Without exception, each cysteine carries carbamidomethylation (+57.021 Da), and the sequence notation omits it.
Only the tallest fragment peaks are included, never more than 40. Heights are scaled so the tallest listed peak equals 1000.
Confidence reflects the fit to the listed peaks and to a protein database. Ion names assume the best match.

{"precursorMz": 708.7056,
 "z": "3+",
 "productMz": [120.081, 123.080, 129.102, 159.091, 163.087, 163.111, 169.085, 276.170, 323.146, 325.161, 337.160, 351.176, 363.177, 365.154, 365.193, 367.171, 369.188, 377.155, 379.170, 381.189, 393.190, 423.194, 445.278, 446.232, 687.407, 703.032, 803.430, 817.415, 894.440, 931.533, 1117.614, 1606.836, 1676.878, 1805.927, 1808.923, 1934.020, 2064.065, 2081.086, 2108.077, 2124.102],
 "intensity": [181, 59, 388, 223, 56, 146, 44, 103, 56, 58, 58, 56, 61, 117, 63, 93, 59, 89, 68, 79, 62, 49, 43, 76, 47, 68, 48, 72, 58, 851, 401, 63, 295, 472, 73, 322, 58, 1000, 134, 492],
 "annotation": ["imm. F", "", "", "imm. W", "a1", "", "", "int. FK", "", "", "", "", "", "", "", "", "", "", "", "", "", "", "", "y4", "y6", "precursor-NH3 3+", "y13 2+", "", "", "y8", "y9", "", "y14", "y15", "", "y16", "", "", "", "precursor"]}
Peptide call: [Carbamyl]-FKEANNFLWPFKLSSPR [65%]; or something else [35%]
Neutral mass: 2123.095 Da

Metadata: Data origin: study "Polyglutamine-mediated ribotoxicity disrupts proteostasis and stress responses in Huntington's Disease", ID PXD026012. The study's record names Homo sapiens and Mus musculus. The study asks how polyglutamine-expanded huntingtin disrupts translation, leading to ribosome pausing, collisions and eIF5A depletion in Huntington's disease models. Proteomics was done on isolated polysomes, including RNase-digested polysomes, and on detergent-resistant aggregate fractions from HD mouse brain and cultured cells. Recorded for this sample: method: HCD, Orbitrap MS/MS peak list (MaxQuant). The protease here was trypsin. Where isotope peaks gave a fragment's charge, it was converted to its singly charged m/z.